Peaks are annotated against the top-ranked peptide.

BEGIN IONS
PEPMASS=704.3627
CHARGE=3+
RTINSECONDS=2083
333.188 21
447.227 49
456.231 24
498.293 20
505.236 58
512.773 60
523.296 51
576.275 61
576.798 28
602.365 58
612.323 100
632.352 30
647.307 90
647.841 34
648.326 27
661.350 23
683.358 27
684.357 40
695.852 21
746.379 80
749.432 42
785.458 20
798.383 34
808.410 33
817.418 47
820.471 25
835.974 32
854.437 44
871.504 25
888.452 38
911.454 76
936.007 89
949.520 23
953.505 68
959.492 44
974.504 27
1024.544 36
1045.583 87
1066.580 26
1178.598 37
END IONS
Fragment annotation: 333.188 y3 +ASR | 505.236 y5 +GD | 576.275 y6 +A | 647.307 y7 +A | 746.379 y8 +V | 817.418 y9 +A | 888.452 y10 +A | 959.492 y11 +A | 798.383 b8 | 911.454 b9 +L | 456.231 b9²⁺ | 1024.544 b10 +L | 512.773 b10²⁺ | 576.798 b11²⁺ +Q | 612.323 b12²⁺ +A | 647.841 b13²⁺ +A | 683.358 b14²⁺ +A | 447.227 b9-H2O²⁺
ID: DARPDAATLLQAAAVAAGDASR
P(correct): 99%
Chemical formula: C87H147N29O32
Calculated mass: 2110.0767 Da
Explained intensity: 52%
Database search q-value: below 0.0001
Measured neutral mass: 2110.066 Da

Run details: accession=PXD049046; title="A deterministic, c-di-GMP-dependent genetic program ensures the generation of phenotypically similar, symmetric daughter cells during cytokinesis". The sample is from Myxococcus xanthus. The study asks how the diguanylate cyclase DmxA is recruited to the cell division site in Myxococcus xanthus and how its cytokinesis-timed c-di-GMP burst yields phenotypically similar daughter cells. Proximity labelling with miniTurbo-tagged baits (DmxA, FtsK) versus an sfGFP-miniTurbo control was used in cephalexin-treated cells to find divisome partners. Proteins were subjected to digestion with trypsin. Setup: Orbitrap Exploris 480, HCD.